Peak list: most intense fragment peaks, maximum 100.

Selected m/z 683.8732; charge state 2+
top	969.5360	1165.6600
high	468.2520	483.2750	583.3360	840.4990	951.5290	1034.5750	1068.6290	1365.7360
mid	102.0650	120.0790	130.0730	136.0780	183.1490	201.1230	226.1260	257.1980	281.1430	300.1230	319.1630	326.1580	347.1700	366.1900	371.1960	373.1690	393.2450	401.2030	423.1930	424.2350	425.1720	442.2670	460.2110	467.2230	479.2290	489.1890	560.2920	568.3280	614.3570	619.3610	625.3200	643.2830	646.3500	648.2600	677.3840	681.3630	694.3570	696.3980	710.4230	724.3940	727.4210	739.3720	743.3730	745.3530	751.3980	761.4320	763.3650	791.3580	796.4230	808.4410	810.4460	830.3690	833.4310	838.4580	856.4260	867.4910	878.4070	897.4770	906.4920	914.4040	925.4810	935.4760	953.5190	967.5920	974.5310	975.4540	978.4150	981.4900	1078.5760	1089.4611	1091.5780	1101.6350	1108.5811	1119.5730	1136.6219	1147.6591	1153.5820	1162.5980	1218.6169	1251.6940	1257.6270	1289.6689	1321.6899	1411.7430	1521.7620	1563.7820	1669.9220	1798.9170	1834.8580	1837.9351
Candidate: NSPVELREPNVL
Est. probability: 99%
Formula: C59H99N17O20
Calculated monoisotopic mass: 1365.7252 Da
Mass error: +4.8 ppm
Cleavages seen: 7 of 11
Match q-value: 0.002
Organism: Homo sapiens
Neutral mass: 1365.732 Da
Order taken from the database: N1-S2, P9-L12
What each peak is: 442.2670: y4; 560.2920: b10-NH3++; 583.3360: y10++; 724.3940: PVELRE internal; 727.4210: y6; 796.4230: b7; 840.4990: y7; 897.4770: a8; 925.4810: b8; 951.5290: y8-H2O; 969.5360: y8; 1068.6290: y9; 1119.5730: b10-NH3; 1147.6591: y10-H2O; 1165.6600: y10; 1218.6169: b11-NH3

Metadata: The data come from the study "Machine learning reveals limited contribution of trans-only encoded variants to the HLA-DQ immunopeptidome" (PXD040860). The sample is from Homo sapiens. No protease step here; the peptides were measured undigested. Measurements were performed with TripleTOF 5600 as the instrument.